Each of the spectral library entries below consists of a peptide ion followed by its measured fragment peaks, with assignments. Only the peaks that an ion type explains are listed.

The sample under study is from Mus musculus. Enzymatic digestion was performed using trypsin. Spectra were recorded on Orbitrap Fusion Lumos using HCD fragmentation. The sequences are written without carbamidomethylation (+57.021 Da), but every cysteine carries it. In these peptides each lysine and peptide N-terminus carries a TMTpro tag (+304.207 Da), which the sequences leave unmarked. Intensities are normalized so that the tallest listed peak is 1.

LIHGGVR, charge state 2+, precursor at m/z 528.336
110.071;0.362 (Imm-H)
175.119;1.000 (y1+)
305.215;0.212 (cleaved tag)
351.177;0.117 (HGGV internal)
363.235;0.390 (b4++)
371.204;0.156 (y4-NH3+)
388.230;0.129 (y4+)
390.303;0.147 (a1+)
391.747;0.661 (b5++)
418.299;0.691 (b1+)
441.281;0.204 (b6++)
508.263;0.202 (y5-NH3+)
519.331;0.133 (precursor-H2O++)
519.823;0.272 (precursor-NH3++)
525.290;0.262 (y5+)
531.383;0.606 (b2+)
638.375;0.389 (y6+)
668.443;0.238 (b3+)
725.457;0.112 (b4+)
782.486;0.274 (b5+)
How sure: very strong, 98%

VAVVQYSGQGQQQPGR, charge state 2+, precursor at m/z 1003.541
175.119;0.147 (y1+)
305.215;0.293 (cleaved tag)
329.194;0.333 (y3+)
376.288;0.347 (a1+)
404.283;1.000 (b1+)
475.320;0.823 (b2+)
546.394;0.191 (a3+)
574.389;0.781 (b3+)
673.455;0.566 (b4+)
770.394;0.206 (y7+)
801.519;0.194 (b5+)
955.473;0.278 (y9+)
995.032;0.138 (precursor-NH3++)
1042.499;0.344 (y10+)
1205.567;0.241 (y11+)
1333.620;0.489 (y12+)
1432.697;0.273 (y13+)
1531.759;0.267 (y14+)
1602.792;0.604 (y15+)
How sure: very strong, 99%

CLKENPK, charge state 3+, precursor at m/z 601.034
305.215;0.555 (cleaved tag)
451.321;0.446 (y1+)
465.246;0.223 (b1+)
505.819;0.121 (b3++)
548.374;1.000 (y2+)
570.341;0.196 (b4++)
578.330;0.102 (b2+)
595.358;0.185 (precursor-NH3+++)
612.384;0.097 (y5++)
627.363;0.431 (b5++)
662.417;0.242 (y3+)
668.928;0.085 (y6++)
791.460;0.113 (y4+)
1253.724;0.164 (b5+)
How sure: very strong, 99%

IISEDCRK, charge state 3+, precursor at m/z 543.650
305.215;0.206 (cleaved tag)
375.717;0.065 (y3-NH3++)
384.230;1.000 (y3++)
390.304;0.081 (a1+)
418.299;0.252 (b1+)
441.743;0.073 (y4++)
451.320;0.224 (y1+)
531.384;0.126 (b2+)
590.396;0.041 (y2-NH3+)
618.416;0.053 (b3+)
747.458;0.058 (b4+)
862.486;0.472 (b5+)
1098.551;0.065 (y6+)
1211.641;0.088 (y7+)
How sure: very strong, 99%

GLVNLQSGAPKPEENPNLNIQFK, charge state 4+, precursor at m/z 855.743
101.071;0.087 (Imm-Q)
200.140;0.114 (NL-CO internal)
212.103;0.157 (NP internal)
228.134;0.170 (NL internal)
242.151;0.130 (LQ internal)
244.093;0.083 (EN internal)
305.215;0.233 (cleaved tag)
325.188;0.088 (PNL internal)
362.236;0.112 (b1+)
439.230;0.119 (NPNL internal)
451.320;0.692 (y1+)
470.189;0.106 (PEEN internal)
475.321;0.375 (b2+)
502.368;0.074 (PK-CO internal)
530.364;0.242 (PK internal)
552.316;0.072 (PNLNI internal)
574.389;0.459 (b3+)
598.390;0.670 (y2+)
658.423;0.073 (GAPK internal)
688.432;1.000 (b4+)
708.439;0.124 (y3-H2O+)
709.422;0.240 (y3-NH3+)
726.449;0.505 (y3+)
773.524;0.092 (a5+)
801.517;0.404 (b5+)
837.514;0.496 (b11++)
839.532;0.195 (y4+)
885.505;0.077 (PKPEE internal)
929.577;0.212 (b6+)
936.555;0.079 (y5-NH3+)
953.576;0.171 (y5+)
999.548;0.201 (PKPEEN internal)
1016.603;0.089 (b7+)
1072.105;0.220 (b15++)
1073.627;0.144 (b8+)
1144.664;0.279 (b9+)
1163.666;0.092 (y7-NH3+)
How sure: very strong, 99%

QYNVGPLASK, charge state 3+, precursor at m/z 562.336
136.076;0.160 (Imm-Y)
155.082;0.252 (GP internal)
183.149;0.370 (PL-CO internal)
211.144;0.172 (PL internal)
268.166;0.074 (GPL internal)
278.114;0.106 (YN internal)
282.181;0.055 (PLA internal)
305.215;0.146 (cleaved tag)
405.277;0.074 (a1+)
410.268;0.055 (y5++)
433.274;0.505 (b1+)
451.320;0.557 (y1+)
520.345;0.035 (y2-H2O+)
538.353;1.000 (y2+)
568.345;0.067 (a2+)
591.378;0.099 (y3-H2O+)
596.337;0.259 (b2+)
609.390;0.797 (y3+)
682.388;0.075 (a3+)
704.462;0.030 (y4-H2O+)
710.380;0.840 (b3+)
722.475;0.160 (y4+)
781.455;0.133 (a4+)
801.516;0.028 (y5-H2O+)
809.449;0.321 (b4+)
819.527;0.140 (y5+)
849.442;0.089 (b5-NH3+)
866.471;0.817 (b5+)
876.548;0.076 (y6+)
How sure: very strong, 99%